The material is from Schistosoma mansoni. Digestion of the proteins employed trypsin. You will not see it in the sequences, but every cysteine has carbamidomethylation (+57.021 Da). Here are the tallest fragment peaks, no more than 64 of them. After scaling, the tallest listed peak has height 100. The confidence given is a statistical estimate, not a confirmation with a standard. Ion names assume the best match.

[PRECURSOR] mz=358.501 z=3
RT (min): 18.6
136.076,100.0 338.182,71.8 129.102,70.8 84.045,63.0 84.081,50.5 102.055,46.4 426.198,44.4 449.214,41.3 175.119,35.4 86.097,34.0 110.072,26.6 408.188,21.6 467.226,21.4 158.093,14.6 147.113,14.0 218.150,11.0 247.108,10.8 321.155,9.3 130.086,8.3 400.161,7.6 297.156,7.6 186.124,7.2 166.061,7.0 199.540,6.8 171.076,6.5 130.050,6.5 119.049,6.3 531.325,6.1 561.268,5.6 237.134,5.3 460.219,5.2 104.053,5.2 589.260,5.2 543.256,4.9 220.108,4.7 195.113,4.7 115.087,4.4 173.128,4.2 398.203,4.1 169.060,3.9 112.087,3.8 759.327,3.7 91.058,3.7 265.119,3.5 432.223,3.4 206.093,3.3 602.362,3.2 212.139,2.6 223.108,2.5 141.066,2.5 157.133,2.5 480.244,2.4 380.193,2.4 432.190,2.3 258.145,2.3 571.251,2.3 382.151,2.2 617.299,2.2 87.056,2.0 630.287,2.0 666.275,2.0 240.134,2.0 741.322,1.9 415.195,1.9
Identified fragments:
175.119 → y1 +R
338.182 → y2 +Y
467.226 → y3 +E
630.287 → y4 +Y
759.327 → y5 +E
158.093 → y1-NH3
321.155 → y2-NH3
449.214 → y3-H2O
741.322 → y5-H2O
169.060 → b2-H2O
297.156 → b3-H2O
426.198 → b4-H2O
589.260 → b5-H2O
102.055 → a1
186.124 → int(GK)
240.134 → int(KE-H2O)
258.145 → int(KE)
84.045 → immonium E-H2O
84.081 → immonium K-NH3
112.087 → immonium R-NH3
136.076 → immonium Y
Peptide: EGKEYEYR, probability 99%
Modifications: none
Intensity explained: 61%
Bonds covered: 5 of 7
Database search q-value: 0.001